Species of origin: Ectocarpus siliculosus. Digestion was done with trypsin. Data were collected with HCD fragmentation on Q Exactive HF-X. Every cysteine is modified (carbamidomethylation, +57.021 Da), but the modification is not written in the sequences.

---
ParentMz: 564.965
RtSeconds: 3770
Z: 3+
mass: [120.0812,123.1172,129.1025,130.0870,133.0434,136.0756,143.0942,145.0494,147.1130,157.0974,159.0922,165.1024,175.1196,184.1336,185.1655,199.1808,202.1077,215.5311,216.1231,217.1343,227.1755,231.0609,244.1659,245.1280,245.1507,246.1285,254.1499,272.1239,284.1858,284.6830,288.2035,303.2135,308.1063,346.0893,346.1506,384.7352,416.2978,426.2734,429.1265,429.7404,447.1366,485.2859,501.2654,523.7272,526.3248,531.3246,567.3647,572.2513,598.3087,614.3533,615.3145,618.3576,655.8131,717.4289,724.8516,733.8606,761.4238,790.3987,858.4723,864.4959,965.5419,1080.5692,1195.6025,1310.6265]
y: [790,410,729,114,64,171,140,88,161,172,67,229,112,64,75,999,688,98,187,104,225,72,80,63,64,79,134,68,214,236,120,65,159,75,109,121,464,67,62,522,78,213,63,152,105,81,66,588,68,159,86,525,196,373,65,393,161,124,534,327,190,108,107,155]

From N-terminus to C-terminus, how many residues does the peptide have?
Its length is 15 residues.

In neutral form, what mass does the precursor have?
Taking the proton mass 1.00728 off the m/z and then multiplying by 3 gives 1691.873 Da.

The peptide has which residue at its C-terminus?
The residue is lysine (K).

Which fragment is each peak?
120.0812 is immonium F | 129.1025 is y1-H2O | 130.0870 is y1-NH3 | 147.1130 is y1 | 157.0974 is int(GV) | 199.1808 is a2 | 227.1755 is b2 | 231.0609 is int(DD) | 272.1239 is int(GVD) | 303.2135 is y2 | 346.0893 is int(DDD) | 416.2978 is y3 | 447.1366 is int(DDDT) | 531.3246 is y4 | 598.3087 is y10(2+) | 618.3576 is y5 | 655.8131 is y11(2+) | 717.4289 is y6 | 724.8516 is y13-H2O(2+) | 733.8606 is y13(2+) | 790.3987 is y14(2+) | 864.4959 is y7 | 965.5419 is y8 | 1080.5692 is y9 | 1195.6025 is y10 | 1310.6265 is y11

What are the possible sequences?
IIGVDDDTFVSDIRK, probability 99%

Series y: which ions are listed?
y1, y2, y3, y4, y5, y6, y7, y8, y9, y10, y11, y13 and y14.

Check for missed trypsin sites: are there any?
1: after R14.

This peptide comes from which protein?
DUF493 domain-containing protein (Duf493, D8LQI5), residues 48 to 62.

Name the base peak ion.
Assignment for m/z 199.1808: a2, i.e. the first 2 residues (II), charge 1+, minus CO.